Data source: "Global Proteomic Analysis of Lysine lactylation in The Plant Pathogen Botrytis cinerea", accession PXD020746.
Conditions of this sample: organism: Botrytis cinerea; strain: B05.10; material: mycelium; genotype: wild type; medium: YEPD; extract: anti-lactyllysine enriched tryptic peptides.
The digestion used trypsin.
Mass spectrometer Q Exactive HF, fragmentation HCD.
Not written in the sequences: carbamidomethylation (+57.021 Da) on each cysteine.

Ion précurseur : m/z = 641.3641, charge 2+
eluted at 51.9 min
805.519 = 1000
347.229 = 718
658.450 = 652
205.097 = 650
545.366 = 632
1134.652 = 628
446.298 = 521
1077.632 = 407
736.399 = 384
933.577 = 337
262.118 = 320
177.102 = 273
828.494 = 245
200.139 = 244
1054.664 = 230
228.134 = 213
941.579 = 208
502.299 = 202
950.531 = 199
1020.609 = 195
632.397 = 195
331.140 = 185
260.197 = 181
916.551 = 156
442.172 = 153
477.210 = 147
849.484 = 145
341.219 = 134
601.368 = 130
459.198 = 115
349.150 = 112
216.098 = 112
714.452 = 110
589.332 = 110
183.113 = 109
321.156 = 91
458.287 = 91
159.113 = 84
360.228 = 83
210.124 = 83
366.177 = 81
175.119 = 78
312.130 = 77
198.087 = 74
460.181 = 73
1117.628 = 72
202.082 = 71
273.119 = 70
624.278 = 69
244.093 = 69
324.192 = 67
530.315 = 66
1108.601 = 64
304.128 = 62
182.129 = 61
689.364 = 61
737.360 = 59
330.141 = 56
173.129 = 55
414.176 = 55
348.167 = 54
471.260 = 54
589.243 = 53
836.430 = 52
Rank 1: FGGSQFIVVSLK
P(correct): 0.99
Chemical formula: C61H96N14O16 | Calculated mass: 1280.7129 Da | Error: +0.6 ppm | Backbone bonds with an ion: 10 of 11 | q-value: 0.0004 | Residues whose order the peaks leave open: L11-K12
Labelled peaks: [(805.52, "y7"), (347.23, "y3"), (658.45, "y6"), (205.10, "b2"), (545.37, "y5"), (1134.65, "y11"), (446.30, "y4"), (1077.63, "y10"), (933.58, "y8"), (262.12, "b3"), (177.10, "a2"), (502.30, "y9-NH3++"), (1020.61, "y9"), (331.14, "b4-H2O"), (260.20, "y2"), (916.55, "y8-NH3"), (477.21, "b5"), (459.20, "b5-H2O"), (349.15, "b4"), (216.10, "int(SQ)"), (321.16, "a4"), (458.29, "y8-H2O++"), (360.23, "int(FIV)"), (198.09, "int(SQ-H2O)"), (460.18, "b5-NH3"), (1117.63, "y11-NH3"), (202.08, "int(GGS)"), (273.12, "int(GSQ)"), (624.28, "b6"), (530.32, "y10-H2O++"), (737.36, "b7"), (330.14, "int(GGSQ)"), (836.43, "b8")]